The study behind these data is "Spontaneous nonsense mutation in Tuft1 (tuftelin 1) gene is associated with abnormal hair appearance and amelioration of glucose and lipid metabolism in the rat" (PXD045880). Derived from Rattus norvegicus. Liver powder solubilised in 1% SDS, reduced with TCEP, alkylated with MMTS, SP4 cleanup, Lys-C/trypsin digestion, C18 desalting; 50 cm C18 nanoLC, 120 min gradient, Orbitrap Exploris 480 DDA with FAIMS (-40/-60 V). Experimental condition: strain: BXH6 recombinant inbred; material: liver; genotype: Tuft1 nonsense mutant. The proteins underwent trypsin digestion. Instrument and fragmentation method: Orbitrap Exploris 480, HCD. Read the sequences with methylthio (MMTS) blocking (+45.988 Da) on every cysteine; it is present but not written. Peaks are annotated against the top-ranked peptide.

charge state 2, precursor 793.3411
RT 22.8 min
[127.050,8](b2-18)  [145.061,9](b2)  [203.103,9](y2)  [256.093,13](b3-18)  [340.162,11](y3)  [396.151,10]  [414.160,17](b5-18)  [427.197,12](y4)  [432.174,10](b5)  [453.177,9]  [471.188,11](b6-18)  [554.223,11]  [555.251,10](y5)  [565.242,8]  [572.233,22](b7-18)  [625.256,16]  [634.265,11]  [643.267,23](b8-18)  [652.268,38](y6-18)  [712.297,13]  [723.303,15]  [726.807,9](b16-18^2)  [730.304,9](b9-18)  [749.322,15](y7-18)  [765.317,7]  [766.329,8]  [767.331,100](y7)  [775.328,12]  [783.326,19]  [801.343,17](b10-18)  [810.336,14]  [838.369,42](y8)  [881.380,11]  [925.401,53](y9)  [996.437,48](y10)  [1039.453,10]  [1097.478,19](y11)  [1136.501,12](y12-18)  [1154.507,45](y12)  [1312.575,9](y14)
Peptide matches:
1) GSEGTGTASAPDQSHSP 99%
Mods: none; Calculated mass: 1584.6652 Da; Precursor error: +1.5 ppm; Explained intensity: 77%; Bond coverage: 12 of 16; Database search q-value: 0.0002; Protein match: Mitochondrial ribosomal protein S2 (Mrps2, A0ABK0L579); Neutral mass: 1584.668 Da; Residues the ladder does not order: G1-S2, G4-T5, P11-D12, S16-P17